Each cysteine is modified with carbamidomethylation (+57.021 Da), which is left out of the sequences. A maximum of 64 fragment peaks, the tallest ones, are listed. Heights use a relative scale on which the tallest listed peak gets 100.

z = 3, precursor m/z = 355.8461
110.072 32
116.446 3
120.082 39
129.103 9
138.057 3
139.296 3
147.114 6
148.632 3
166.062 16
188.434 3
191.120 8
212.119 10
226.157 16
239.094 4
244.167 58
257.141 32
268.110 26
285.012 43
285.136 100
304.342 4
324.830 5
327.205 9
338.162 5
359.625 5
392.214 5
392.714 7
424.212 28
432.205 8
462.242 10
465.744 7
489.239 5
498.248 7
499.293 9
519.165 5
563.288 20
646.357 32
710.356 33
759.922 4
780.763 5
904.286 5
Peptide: AFHFTAM[Oxidation]PK (prob. 0.99)
Modified residues: oxidation on M7
Calculated mass: 1064.5113 Da
Precursor error: +4.8 ppm
Intensity explained: 52%
From protein: snRNA-activating protein complex subunit 1 (SNAPC1, Q16533)
Protein positions: 134-142
Neutral mass: 1064.516 Da
Peak assignments: 147.11 y1, 244.17 y2, 462.24 y4, 563.29 y5, 710.36 y6, 424.21 y7++, 129.10 y1-H2O, 226.16 y2-H2O, 327.21 y3-CH4SO, 499.29 y5-CH4SO, 646.36 y6-CH4SO, 392.21 y7-CH4SO++, 489.24 y8-NH3++, 191.12 a2, 432.21 internal FHF, 110.07 imm. H, 120.08 imm. F

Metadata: This sample is of Homo sapiens origin. Digestion of the proteins employed trypsin. Precursors were fragmented using HCD.